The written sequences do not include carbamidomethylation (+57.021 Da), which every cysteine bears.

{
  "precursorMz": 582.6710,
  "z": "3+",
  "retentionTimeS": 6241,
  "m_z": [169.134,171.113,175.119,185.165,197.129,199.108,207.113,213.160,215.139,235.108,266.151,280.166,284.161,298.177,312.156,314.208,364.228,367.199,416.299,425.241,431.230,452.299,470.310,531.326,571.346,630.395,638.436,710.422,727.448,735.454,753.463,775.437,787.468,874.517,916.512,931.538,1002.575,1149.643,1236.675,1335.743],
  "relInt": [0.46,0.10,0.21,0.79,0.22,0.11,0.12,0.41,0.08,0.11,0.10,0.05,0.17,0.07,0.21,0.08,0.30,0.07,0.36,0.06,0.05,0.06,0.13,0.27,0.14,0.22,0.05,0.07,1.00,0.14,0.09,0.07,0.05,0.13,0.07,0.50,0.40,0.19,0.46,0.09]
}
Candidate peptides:
1) VITPVSFAGFPVDLKR [0.99]
Formula: C83H132N20O21
Theoretical neutral mass: 1744.9876 Da
Matched intensity: 89%
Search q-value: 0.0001
Protein's organism: Fusobacterium nucleatum
Observed mass: 1744.991 Da
Annotation:
175.119  y1
416.299  y3
531.326  y4
630.395  y5
727.448  y6
364.228  y6^2
874.517  y7
931.538  y8
1002.575  y9
1149.643  y10
1236.675  y11
1335.743  y12
213.160  b2
314.208  b3
710.422  y6-NH3
185.165  a2
169.134  int PV-CO
171.113  int TP-CO
197.129  int PV
199.108  int TP
207.113  int SF-CO
215.139  int IT
235.108  int SF
266.151  int PVS-H2O
280.166  int TPV-H2O
284.161  int PVS
298.177  int TPV
312.156  int PVD
425.241  int PVDL
431.230  int PVSF

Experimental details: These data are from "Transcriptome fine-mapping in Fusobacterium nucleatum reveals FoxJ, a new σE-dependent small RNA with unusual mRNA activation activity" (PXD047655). This one is from Fusobacterium nucleatum subsp. nucleatum ATCC 23726. Recorded for this sample: strain: ATCC 23726; material: cells; genome: NZ_CP028109.1. Protein cleavage by trypsin. Fragment spectra were generated by HCD and measured on Orbitrap Fusion.